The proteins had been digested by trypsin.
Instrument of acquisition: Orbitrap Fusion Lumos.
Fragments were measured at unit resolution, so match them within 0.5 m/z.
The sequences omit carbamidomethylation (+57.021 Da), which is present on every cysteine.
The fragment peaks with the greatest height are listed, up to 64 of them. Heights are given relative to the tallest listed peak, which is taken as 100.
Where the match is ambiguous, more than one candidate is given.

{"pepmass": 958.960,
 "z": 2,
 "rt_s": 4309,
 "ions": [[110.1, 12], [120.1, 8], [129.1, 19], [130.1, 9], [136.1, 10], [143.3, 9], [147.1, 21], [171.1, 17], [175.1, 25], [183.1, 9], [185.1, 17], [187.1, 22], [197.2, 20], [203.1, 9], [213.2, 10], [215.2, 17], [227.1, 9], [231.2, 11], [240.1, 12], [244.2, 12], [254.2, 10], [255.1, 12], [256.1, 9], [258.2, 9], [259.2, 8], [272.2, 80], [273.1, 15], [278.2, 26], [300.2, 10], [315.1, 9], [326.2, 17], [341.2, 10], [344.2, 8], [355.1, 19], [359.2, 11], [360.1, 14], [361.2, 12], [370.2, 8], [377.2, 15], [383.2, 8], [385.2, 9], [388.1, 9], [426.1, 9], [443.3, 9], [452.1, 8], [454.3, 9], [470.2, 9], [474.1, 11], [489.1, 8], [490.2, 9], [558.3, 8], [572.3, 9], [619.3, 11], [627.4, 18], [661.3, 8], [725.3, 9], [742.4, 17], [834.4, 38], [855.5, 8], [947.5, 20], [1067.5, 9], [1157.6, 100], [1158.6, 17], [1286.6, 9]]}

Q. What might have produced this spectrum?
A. ITEQDAQEM[Oxidation]IDHLVMK
Confidence in the match: very strong
Alternatives: -

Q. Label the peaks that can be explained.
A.
- y_1+, 147.1
- y_2+, 278.2
- y_3+, 377.2
- y_4+, 490.2
- y_5+, 627.4
- y_6+, 742.4
- y_7+, 855.5
- b_2+, 215.2
- b_3+, 344.2
- y_1-H2O+, 129.1
- y_3-H2O+, 359.2
- b_2-H2O+, 197.2
- b_3-H2O+, 326.2
- b_4-H2O+, 454.3
- b_10-H2O+, 1157.6
- a_2+, 187.1
- immonium H, 110.1
- b_10-H2O+ M+1, 1158.6

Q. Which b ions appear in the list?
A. b2 and b3.